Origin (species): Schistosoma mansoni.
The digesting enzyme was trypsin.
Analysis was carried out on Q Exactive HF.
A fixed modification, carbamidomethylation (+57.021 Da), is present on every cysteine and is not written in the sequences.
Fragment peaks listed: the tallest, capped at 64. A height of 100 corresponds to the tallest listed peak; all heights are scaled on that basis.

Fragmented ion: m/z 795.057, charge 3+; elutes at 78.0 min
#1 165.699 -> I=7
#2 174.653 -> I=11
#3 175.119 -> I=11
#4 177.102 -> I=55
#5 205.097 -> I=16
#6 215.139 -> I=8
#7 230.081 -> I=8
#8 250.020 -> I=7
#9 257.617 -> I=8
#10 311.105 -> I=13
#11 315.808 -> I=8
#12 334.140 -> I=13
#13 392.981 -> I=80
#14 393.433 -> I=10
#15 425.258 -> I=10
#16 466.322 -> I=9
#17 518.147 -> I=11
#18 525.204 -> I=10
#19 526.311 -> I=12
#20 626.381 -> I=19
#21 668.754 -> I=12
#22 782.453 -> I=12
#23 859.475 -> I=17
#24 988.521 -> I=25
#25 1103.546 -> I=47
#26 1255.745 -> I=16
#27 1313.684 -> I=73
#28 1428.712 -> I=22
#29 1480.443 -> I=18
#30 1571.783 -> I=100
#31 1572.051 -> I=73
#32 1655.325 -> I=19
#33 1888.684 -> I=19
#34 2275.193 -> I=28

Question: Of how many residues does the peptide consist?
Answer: Peptide length = 20 residues.

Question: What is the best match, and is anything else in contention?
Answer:
  GFEVLYM(+15.99)VDPIDEYAVTHLR | 0.99

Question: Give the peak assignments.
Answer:
- y_1, 175.119
- y_3, 425.258
- y_4, 526.311
- y_7, 859.475
- y_8, 988.521
- y_9, 1103.546
- y_11, 1313.684
- y_12, 1428.712
- b_2, 205.097
- b_3, 334.140
- a_2, 177.102
- int. YM(+15.99)VD, 525.204

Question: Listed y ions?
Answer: y1, y3, y4, y7, y8, y9, y11 and y12.

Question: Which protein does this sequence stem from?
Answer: Putative heat shock protein (A0A3Q0KHG3), residues 502 to 521; the same sequence is also encoded elsewhere (other genes: 1).

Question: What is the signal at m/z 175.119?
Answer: At m/z 175.119 the ion is y_1, which denotes the last residue (R), charge 1+.

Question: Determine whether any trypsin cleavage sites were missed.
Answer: None were missed.